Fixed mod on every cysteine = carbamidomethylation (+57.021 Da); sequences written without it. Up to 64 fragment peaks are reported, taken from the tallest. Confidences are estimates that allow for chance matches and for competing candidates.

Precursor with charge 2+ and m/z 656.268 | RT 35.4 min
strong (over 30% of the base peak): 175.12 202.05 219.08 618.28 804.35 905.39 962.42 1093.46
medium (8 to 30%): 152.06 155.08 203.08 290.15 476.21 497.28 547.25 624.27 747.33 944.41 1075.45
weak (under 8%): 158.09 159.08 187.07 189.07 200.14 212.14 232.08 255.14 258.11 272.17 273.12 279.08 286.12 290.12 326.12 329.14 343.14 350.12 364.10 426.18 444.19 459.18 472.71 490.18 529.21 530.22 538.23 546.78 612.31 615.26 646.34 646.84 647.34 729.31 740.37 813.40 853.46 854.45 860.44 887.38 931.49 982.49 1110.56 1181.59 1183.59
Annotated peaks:
1093.46: y11
219.08: b2
962.42: y10
804.35: y8
618.28: y6
175.12: y1
905.39: y9
476.21: y4
547.25: y5
290.15: y2
624.27: precursor-CH4SO^2
1075.45: y11-H2O
944.41: y10-H2O
155.08: b2-CH4SO
747.33: y7
350.12: b3
286.12: b3-CH4SO
444.19: y9-H2O^2
279.08: internal-M(+15.99)M
258.11: internal-GEA
290.12: internal-MGT
273.12: y2-NH3
343.14: b4-CH4SO
538.23: y11-H2O^2
887.38: y9-H2O
530.22: y5-NH3
459.18: y4-NH3
490.18: b5-H2O
329.14: internal-GEAA
187.07: internal-GE
159.08: internal-GT
472.71: y10-H2O^2
158.09: y1-NH3
189.07: internal-MG
729.31: y7-H2O
Match: AM(+15.99)MGTGEAAGEDR (prob. 0.99)
Chemical formula: C49H82N16O22S2; Matched intensity: 74%; Taxon: Ruegeria pomeroyi; Stretches of unproven order: A1-M2, G10-E11
Further peaks fit a co-eluting peptide: KAQELQDGPAPR, charge 2, m/z 655.35; its peaks: b2 200.14, y2 272.17, y5 497.28, y6 612.31, y7 740.37, b7 813.40, y8 853.46, y10 1110.56, y11 1181.59

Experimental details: The study covers Alteromonas macleodii and Ruegeria pomeroyi DSS-3. The sample: strain: DSS-3; material: cells; medium: glucose + acetate. Proteins were subjected to digestion with trypsin. Analysis was carried out on Orbitrap Fusion.